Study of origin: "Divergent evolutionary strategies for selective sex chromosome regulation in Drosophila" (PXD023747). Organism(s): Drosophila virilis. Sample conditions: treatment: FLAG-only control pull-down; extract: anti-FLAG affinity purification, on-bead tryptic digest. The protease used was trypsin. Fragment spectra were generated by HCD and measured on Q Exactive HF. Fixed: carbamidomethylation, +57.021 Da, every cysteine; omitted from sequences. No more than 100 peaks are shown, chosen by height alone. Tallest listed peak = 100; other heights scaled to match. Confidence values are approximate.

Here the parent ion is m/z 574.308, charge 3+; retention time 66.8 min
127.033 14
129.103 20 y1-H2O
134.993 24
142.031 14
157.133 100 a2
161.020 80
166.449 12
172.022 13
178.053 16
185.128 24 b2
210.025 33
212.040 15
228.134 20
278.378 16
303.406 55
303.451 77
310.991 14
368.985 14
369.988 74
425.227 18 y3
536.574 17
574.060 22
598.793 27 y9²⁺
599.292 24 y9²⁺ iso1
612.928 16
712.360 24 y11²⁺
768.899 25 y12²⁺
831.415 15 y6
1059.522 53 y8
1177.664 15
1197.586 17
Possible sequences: {"ALINIHDLYDKFMK": 0.90}
PTMs: none
Chemical formula: C80H125N19O21S
Bond coverage: 6 of 13
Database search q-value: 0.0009
Residues whose order the peaks leave open: A1-L2, N4-I5, D7-L8, Y9-K11, F12-K14